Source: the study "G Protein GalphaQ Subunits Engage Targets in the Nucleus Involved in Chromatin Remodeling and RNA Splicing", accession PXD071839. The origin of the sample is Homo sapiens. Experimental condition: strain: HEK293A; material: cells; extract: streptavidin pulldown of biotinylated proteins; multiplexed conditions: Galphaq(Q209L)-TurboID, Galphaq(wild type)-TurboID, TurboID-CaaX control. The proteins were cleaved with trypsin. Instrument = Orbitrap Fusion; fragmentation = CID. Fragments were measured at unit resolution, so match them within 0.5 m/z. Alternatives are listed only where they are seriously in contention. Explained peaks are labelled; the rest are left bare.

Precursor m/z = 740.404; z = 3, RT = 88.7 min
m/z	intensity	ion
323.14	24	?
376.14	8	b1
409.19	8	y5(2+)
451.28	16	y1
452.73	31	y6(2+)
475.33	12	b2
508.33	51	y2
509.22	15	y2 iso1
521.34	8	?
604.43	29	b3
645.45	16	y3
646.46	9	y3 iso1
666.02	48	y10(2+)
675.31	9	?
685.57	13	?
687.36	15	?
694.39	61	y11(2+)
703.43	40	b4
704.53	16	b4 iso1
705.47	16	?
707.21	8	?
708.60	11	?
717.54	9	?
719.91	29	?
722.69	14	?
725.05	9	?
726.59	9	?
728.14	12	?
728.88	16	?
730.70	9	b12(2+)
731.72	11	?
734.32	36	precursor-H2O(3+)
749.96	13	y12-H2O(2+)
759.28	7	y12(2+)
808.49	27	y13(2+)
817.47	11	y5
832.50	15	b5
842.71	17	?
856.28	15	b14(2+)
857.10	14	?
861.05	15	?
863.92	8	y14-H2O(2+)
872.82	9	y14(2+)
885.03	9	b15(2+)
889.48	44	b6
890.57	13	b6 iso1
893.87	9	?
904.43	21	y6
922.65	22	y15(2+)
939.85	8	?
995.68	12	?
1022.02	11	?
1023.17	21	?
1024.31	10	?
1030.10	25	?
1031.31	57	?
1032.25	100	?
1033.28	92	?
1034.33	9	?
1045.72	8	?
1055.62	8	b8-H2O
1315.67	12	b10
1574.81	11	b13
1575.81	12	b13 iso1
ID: [TMTpro]-AVEVQ[Deamidated]GPSLESGDHGK[TMTpro] (0.98)
Chemical formula: C83[13C]14H157N21[15N]4O33 | Calculated monoisotopic mass: 2218.1727 Da | Bonds covered: 12 of 15 | From protein: Neuroblast differentiation-associated protein AHNAK (AHNAK, Q09666) | Residues: 288-303 | Taxon: Homo sapiens | Measured neutral mass: 2218.190 Da | Order taken from the database: P7-E10